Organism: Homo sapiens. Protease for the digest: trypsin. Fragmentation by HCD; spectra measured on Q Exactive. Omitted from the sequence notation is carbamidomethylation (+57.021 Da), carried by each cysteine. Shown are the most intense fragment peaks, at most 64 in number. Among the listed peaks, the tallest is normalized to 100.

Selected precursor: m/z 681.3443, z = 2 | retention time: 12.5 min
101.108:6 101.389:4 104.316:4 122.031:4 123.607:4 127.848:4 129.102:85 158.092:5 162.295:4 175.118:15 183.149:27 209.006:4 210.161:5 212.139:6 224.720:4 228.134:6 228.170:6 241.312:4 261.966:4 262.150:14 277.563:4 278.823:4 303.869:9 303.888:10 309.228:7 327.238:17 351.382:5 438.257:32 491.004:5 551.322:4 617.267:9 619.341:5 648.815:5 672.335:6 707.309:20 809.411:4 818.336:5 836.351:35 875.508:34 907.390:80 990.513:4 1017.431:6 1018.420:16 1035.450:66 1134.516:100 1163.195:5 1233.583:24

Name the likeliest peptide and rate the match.
KVVQAEMANESR
How sure: 99%

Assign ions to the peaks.
| m/z | ion |
|---|---|
| 175.118 | y1 |
| 262.150 | y2 |
| 707.309 | y6 |
| 836.351 | y7 |
| 907.390 | y8 |
| 1035.450 | y9 |
| 1134.516 | y10 |
| 1233.583 | y11 |
| 228.170 | b2 |
| 327.238 | b3 |
| 158.092 | y1-NH3 |
| 818.336 | y7-H2O |
| 1017.431 | y9-H2O |
| 1018.420 | y9-NH3 |
| 210.161 | b2-H2O |
| 309.228 | b3-H2O |
| 101.108 | a1 |
| 672.335 | parent-H2O²⁺ |
| 228.134 | int VQ |

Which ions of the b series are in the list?
b2 and b3.